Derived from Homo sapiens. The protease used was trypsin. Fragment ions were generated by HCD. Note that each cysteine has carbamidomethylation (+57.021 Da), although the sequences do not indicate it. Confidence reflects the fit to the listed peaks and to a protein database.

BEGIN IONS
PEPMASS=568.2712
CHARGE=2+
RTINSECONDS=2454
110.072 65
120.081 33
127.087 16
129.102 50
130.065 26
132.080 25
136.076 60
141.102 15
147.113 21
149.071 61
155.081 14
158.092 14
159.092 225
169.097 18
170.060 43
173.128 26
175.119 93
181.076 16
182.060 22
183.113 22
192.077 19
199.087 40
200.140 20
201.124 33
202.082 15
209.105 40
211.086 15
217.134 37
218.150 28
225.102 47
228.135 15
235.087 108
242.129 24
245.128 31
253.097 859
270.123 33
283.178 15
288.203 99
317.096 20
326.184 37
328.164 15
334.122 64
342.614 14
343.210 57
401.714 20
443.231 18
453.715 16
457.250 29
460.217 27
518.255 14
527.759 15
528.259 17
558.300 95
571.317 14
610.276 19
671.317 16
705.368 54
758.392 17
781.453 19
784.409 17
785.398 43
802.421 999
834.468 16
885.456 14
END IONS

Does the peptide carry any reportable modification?
Yes. Modification(s): oxidation on M2.

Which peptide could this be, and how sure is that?
WM[Oxidation]PFTNPAR (confidence 99%)

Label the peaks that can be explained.
y1: 175.119
y3: 343.210
y4: 457.250
y5: 558.300
y6: 705.368
y7: 802.421
y7++: 401.714
b2: 334.122
y1-NH3: 158.092
y3-NH3: 326.184
y7-H2O: 784.409
y7-NH3: 785.398
y8-CH4SO: 885.456
b2-CH4SO: 270.123
int. PA-CO: 141.102
int. PA: 169.097
int. PF-CO: 217.134
int. PF: 245.128
int. PFTN: 460.217
immonium F: 120.081
immonium W: 159.092

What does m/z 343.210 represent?
At m/z 343.210: y3, corresponding to the last 3 residues (PAR), charge 1+.